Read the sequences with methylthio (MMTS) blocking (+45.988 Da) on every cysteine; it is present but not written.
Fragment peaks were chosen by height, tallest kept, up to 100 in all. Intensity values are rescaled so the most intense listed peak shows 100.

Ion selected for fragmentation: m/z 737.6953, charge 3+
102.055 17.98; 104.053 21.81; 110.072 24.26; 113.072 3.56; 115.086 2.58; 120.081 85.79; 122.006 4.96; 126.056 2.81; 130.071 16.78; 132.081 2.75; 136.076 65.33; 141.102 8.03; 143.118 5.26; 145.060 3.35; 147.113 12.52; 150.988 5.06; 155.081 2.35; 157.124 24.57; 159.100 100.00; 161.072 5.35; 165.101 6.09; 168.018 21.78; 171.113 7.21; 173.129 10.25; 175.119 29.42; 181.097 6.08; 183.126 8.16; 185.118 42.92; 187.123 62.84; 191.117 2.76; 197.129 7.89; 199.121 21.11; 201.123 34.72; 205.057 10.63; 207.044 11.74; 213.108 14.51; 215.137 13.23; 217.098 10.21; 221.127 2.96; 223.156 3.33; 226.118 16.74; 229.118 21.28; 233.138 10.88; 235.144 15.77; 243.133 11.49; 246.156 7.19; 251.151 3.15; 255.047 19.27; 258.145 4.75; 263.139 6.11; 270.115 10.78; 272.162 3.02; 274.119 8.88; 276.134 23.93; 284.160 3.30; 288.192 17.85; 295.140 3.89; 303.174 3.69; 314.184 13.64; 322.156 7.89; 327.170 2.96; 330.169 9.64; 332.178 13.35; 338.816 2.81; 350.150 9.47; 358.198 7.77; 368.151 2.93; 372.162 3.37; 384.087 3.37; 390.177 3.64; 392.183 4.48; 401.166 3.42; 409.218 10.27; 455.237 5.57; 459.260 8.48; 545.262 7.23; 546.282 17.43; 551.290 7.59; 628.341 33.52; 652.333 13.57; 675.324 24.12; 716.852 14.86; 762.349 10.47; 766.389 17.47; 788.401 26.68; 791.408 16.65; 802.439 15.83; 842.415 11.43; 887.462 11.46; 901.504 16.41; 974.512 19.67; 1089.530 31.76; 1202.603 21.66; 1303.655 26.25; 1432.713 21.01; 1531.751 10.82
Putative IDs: {"VSGSWYVETLDSVLEHYAR": "99%"}
Chemical formula: C100H147N25O32
Backbone bonds with an ion: 13 of 18
Identified fragments:
* 102.055 = imm. E
* 110.072 = imm. H
* 136.076 = imm. Y
* 175.119 = y1
* 226.118 = b3-H2O
* 246.156 = y2
* 392.183 = internal YVE
* 409.218 = y3
* 545.262 = y9++
* 546.282 = y4
* 652.333 = y11++
* 675.324 = y5
* 716.852 = y12++
* 766.389 = y13++
* 788.401 = y6
* 887.462 = y7
* 974.512 = y8
* 1089.530 = y9
* 1202.603 = y10
* 1303.655 = y11
* 1432.713 = y12
* 1531.751 = y13

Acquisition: Species of origin: Gallus gallus. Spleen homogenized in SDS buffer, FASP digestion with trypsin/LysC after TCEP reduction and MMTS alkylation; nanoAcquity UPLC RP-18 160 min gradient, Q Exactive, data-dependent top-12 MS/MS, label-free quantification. Experimental condition: strain: specific-pathogen-free White Leghorn; material: spleen; time: 4 days post-infection. Enzyme used for proteolysis: trypsin. The spectra were recorded on Q Exactive.